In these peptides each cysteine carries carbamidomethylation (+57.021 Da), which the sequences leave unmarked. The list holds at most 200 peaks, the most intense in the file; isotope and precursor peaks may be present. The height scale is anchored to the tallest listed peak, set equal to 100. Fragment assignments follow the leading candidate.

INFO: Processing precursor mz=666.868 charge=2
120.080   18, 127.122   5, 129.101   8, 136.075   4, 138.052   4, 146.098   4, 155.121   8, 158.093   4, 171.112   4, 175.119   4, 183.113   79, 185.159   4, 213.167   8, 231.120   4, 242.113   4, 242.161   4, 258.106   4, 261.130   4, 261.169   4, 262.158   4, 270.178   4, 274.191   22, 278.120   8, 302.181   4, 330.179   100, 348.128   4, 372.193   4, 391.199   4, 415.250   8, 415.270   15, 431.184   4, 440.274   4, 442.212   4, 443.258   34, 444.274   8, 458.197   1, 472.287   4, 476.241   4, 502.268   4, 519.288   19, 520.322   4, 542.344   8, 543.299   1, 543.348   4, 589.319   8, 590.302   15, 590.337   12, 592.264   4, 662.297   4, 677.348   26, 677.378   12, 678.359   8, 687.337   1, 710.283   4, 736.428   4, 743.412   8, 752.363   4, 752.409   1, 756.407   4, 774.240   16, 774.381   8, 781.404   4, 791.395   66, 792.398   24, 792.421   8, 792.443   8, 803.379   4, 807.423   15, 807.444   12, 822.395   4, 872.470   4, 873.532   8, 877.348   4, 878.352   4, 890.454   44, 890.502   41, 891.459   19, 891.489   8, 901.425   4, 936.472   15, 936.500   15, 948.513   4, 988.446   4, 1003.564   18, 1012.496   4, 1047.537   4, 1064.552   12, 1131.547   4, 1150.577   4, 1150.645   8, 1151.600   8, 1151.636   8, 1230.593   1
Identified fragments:
y1	175.119
y2	262.158
y5	519.288
y6	590.337
y7	677.348
y8	791.395
y9	890.454
y10	1003.564
y10^2+	502.268
y11	1150.645
b2	183.113
b3	330.179
b4	443.258
b5	542.344
b7	743.412
y1-17	158.093
y8-17	774.381
y9-18	872.470
a2	155.121
a3	302.181
a4	415.270
int. VNSA	372.193
F immonium	120.080
b5 isotope	543.348
y7 isotope	678.359
y8 isotope	792.398
y9 isotope	891.459
y11 isotope	1151.636
Leading candidate: (+26)-VGFLVNSAASVSR, probability 85%
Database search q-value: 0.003
Order not shown by the fragments: V1-G2, A9-V11

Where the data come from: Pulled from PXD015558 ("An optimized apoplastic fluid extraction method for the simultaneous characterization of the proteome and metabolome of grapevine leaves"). The sample was taken from Vitis vinifera. The sample: material: leaf apoplastic fluid; extract: apoplastic proteins, methanol/ammonium acetate precipitated, in-gel trypsin digest. The protease here was trypsin. These spectra were measured on TripleTOF 6600.